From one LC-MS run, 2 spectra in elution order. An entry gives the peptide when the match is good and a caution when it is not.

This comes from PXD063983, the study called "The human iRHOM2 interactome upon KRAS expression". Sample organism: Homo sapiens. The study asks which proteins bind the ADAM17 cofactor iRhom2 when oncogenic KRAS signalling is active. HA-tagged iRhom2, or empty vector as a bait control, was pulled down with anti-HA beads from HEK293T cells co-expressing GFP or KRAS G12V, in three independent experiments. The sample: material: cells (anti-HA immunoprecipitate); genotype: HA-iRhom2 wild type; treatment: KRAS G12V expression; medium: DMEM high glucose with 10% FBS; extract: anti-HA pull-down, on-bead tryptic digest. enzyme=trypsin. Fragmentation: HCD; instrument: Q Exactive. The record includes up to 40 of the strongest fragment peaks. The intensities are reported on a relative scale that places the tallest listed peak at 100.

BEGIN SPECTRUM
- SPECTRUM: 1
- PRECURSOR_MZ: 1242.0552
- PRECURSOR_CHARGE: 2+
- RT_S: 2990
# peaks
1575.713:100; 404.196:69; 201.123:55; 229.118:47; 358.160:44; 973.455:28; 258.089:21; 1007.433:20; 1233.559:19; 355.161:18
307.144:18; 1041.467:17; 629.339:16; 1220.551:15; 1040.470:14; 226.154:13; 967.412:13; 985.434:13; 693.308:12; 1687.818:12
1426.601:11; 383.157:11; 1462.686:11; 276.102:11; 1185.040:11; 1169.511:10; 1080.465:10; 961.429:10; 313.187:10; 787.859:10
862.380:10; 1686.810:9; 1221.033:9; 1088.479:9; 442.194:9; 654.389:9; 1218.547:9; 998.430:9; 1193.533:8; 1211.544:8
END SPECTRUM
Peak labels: 307.144 [y(2) +C[Carbamidomethyl]K] | 404.196 [y(3) +P] | 629.339 [y(5) +PK] | 1462.686 [y(13)] | 229.118 [b(2) +DL] | 358.160 [b(3) +E] | 1040.470 [b(19)++] | 998.430 [y(18)-NH3++] | 1080.465 [b(20)-NH3++] | 201.123 [a(2)] | 1233.559 [p-NH3++] | 226.154 [int PK] | 258.089 [int PC[Carbamidomethyl]] | 313.187 [int SPK]
Candidates:
- DLELPSQEAPSFQGTESPKPC[Carbamidomethyl]K with a calcium ion in place of two protons (+37.947 Da) (unlocalised) [weak]

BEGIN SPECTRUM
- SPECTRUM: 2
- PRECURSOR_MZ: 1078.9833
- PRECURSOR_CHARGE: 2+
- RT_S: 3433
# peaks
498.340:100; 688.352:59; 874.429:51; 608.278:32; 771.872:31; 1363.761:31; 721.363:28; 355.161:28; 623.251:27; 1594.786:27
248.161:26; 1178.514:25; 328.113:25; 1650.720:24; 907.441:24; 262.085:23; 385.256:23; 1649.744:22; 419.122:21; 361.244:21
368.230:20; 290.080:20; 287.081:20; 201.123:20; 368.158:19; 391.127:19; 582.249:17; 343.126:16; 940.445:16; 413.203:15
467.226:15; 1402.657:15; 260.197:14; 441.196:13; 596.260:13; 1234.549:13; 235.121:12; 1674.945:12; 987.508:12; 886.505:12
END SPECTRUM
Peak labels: nothing assigned
Candidates: no reliable match